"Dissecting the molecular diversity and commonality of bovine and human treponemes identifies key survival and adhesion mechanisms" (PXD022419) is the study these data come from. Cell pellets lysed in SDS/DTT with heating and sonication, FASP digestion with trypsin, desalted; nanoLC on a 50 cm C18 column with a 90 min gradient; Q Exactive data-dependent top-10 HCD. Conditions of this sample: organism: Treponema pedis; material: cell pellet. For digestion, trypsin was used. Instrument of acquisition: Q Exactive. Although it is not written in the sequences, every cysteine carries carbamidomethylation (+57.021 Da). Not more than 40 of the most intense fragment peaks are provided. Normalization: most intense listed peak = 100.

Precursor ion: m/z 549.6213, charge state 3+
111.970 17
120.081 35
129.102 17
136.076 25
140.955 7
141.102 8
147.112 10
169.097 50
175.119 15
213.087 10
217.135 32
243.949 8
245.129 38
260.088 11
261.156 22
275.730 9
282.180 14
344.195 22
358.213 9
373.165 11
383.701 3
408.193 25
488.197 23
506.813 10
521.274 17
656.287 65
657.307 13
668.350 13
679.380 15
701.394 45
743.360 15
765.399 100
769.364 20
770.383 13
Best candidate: SGDLDPAILPFIM(ox)NK (0.99)
Mods: oxidation on M13
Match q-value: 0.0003
Observed mass: 1645.842 Da
Order not shown by the fragments: S1-D3, P6-A7
Marked peaks: 120.081 is immonium F | 129.102 is y1-H2O | 141.102 is int PA-CO | 147.112 is y1 | 169.097 is int PA | 213.087 is int DP | 217.135 is int PF-CO | 245.129 is int PF | 260.088 is b3 | 261.156 is y2 | 282.180 is int PAI | 344.195 is y3-CH4SO | 358.213 is int LPF | 373.165 is b4 | 408.193 is y3 | 488.197 is b5 | 521.274 is y4 | 656.287 is b7 | 668.350 is y5 | 701.394 is y6-CH4SO | 765.399 is y6 | 769.364 is b8